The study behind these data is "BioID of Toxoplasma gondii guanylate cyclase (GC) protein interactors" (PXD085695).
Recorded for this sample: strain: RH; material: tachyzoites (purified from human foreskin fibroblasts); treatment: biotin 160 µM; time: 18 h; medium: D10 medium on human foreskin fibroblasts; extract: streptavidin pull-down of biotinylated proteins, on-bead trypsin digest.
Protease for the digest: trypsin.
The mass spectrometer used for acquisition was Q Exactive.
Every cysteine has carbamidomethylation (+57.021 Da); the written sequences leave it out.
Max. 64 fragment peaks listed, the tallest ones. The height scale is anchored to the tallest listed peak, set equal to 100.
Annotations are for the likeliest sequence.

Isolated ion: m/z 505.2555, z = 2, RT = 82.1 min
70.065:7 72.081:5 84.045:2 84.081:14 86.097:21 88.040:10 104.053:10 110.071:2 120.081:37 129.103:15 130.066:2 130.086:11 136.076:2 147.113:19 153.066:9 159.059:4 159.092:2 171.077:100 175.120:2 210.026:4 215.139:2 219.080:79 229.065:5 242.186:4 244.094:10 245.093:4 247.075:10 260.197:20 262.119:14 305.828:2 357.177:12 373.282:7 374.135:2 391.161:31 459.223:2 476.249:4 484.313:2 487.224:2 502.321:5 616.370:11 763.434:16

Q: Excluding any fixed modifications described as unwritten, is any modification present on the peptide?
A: No, there is none to report.

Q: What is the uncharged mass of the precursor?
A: With 1.00728 as the proton mass, (m/z − 1.00728) × 2 = 1008.496 Da.

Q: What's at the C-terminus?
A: Lysine (K).

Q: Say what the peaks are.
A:
| m/z | ion |
|---|---|
| 84.045 | immonium E-18 |
| 84.081 | immonium K-17 |
| 86.097 | immonium L/I |
| 88.040 | a1 |
| 104.053 | immonium M |
| 120.081 | immonium F |
| 129.103 | y1-18 |
| 130.086 | y1-17 |
| 147.113 | y1 |
| 219.080 | a2 |
| 229.065 | b2-18 |
| 242.186 | y2-18 |
| 244.094 | internal-NE |
| 247.075 | b2 |
| 260.197 | y2 |
| 262.119 | internal-FN |
| 357.177 | internal-NEI |
| 373.282 | y3 |
| 391.161 | internal-FNE |
| 484.313 | y4-18 |
| 502.321 | y4 |
| 616.370 | y5 |
| 763.434 | y6 |

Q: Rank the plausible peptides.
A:
1) DMFNEILK | almost certain